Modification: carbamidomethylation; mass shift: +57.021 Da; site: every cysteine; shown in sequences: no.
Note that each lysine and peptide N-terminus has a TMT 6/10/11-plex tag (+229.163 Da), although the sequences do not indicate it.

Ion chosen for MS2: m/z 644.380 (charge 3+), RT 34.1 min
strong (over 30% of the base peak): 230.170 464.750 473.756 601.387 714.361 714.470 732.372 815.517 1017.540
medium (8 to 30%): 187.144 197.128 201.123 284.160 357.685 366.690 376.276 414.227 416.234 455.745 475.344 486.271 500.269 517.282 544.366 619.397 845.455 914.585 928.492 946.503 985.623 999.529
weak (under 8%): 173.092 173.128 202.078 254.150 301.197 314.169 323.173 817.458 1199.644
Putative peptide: GETQSLTAVTLGS(-h2o)VK
Match confidence: 90%
Molecular formula: C79[13C]8H149N19[15N]2O27; Calculated monoisotopic mass: 1930.1141 Da; Matched intensity: 67%; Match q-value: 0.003; Precursor neutral mass: 1930.118 Da
Peak annotations:
173.09  TA internal
173.13  SL-CO internal
201.12  SL internal
230.17  intact tag
301.20  y(4)++
376.28  y(1)
416.23  b(2)
475.34  y(2)
517.28  b(3)
544.37  y(3)
601.39  y(4)
714.36  b(5)-H2O
714.47  y(5)
732.37  b(5)
815.52  y(6)
817.46  a(6)
845.46  b(6)
914.59  y(7)
928.49  b(7)-H2O
946.50  b(7)
985.62  y(8)
999.53  b(8)-H2O
1017.54  b(8)
1199.64  b(10)-H2O

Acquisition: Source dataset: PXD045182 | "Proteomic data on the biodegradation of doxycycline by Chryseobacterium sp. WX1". Organism(s): Chryseobacterium sp. P567. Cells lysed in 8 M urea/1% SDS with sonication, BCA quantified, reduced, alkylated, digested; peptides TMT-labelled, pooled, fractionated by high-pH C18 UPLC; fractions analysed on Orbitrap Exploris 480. Digestion protease: trypsin. Fragmentation was carried out by HCD, with Orbitrap Exploris 480 as the instrument.